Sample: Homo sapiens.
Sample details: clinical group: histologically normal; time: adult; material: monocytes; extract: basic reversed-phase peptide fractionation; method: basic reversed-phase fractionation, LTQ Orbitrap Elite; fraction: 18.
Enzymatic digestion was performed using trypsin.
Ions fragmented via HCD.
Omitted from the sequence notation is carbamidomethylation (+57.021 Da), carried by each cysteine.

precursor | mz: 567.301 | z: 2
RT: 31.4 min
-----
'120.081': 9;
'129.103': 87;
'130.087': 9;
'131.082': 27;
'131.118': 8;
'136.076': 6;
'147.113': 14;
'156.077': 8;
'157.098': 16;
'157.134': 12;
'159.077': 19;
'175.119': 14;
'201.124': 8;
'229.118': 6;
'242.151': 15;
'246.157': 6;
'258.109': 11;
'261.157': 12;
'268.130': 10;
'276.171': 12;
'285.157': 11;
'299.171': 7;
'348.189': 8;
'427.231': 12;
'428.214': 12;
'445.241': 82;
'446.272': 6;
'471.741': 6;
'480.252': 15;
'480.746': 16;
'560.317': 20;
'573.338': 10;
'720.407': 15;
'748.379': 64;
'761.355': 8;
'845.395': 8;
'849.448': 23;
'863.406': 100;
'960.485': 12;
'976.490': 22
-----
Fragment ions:
- 147.113: y1
- 261.157: y2
- 348.189: y3
- 445.241: y4
- 573.338: y5
- 720.407: y6
- 849.448: y7
- 157.098: b1
- 285.157: b2
- 130.087: y1-NH3
- 427.231: y4-H2O
- 428.214: y4-NH3
- 960.485: y8-NH3
- 480.252: y8-H2O^2+
- 480.746: y8-NH3^2+
- 268.130: b2-NH3
- 129.103: a1
- 258.109: internal-QE
- 276.171: internal-FK
- 120.081: imm(F)
Top hit: [+43.0058]-IQEFKPSNK
ID confidence: very strong
Other candidates: none in contention
Modifications: carbamylation on the N-terminus
Calculated mass: 1132.5877 Da
Cleavages seen: 8 of 8
From protein: Ubiquitin-like modifier-activating enzyme 6 (UBA6, A0AVT1)
Location: 792-800
Observed mass: 1132.587 Da
Order taken from the database: none